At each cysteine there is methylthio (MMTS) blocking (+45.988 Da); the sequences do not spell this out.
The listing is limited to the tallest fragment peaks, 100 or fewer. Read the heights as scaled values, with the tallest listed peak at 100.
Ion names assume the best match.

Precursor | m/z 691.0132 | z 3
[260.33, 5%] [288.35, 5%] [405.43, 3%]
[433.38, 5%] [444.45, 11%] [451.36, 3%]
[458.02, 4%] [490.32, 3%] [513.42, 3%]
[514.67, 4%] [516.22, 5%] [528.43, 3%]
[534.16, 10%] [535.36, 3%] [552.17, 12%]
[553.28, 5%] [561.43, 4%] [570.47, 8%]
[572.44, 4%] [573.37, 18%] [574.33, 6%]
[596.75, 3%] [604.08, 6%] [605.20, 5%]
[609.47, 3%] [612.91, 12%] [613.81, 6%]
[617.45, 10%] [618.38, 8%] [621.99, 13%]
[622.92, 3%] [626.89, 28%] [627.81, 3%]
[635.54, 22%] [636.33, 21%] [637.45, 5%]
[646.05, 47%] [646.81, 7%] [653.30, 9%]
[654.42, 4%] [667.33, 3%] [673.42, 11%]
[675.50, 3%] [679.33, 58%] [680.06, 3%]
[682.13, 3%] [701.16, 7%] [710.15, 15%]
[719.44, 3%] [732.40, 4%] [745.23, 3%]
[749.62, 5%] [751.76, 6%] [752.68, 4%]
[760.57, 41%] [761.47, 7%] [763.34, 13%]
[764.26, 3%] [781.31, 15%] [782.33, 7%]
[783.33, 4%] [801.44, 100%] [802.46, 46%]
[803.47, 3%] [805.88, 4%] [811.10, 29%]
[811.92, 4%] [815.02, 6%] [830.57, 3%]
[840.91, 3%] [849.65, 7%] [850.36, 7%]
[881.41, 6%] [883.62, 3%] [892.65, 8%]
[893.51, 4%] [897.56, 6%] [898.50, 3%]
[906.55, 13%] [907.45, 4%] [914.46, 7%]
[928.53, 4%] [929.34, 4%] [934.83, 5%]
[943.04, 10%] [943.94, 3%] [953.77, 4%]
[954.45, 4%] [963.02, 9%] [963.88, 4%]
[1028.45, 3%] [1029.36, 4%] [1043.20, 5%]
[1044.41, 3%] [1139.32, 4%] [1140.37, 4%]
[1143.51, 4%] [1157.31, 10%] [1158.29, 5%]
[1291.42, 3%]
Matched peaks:
444.45 → y(4)
573.37 → y(5)
801.44 → y(7)
914.46 → y(8)
1143.51 → y(10)
646.05 → y(11) 2+
710.15 → y(12) 2+
760.57 → y(13) 2+
811.10 → y(14) 2+
943.04 → y(16) 2+
552.17 → b(5)
653.30 → b(6)
781.31 → b(7)
1157.31 → b(10)
635.54 → b(11) 2+
906.55 → b(16) 2+
963.02 → b(17) 2+
534.16 → b(5)-H2O
763.34 → b(7)-H2O
626.89 → b(11)-H2O 2+
553.28 → b(5) isotope
574.33 → y(5) isotope
654.42 → b(6) isotope
782.33 → b(7) isotope
802.46 → y(7) isotope
1158.29 → b(10) isotope
Suggested sequence: ADTYTTQFDNIDLEAILK
Confidence in the match: near certain, 99%
Modified residues: none | Explained intensity: 54% | Bond coverage: 12 of 17 | Stretches of unproven order: A1-D2, T3-Y4, D9-N10, D12-L13, A15-I16

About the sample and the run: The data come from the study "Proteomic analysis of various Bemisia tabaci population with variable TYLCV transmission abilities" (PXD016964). The sample under study is from Bemisia tabaci. Adults ground in liquid nitrogen, TCA-acetone precipitation, urea solubilisation, DTT reduction, MMTS blocking, trypsin digestion, SPE desalting; nanoLC C18 on LTQ Orbitrap Velos, top-10 DDA, triplicate injections with blanks. Recorded for this sample: material: whole adult insects; medium: cotton seedlings. Peptides were produced with trypsin as the protease. MS/MS acquired on LTQ Orbitrap Velos. Fragments were measured at unit resolution, so match them within 0.5 m/z.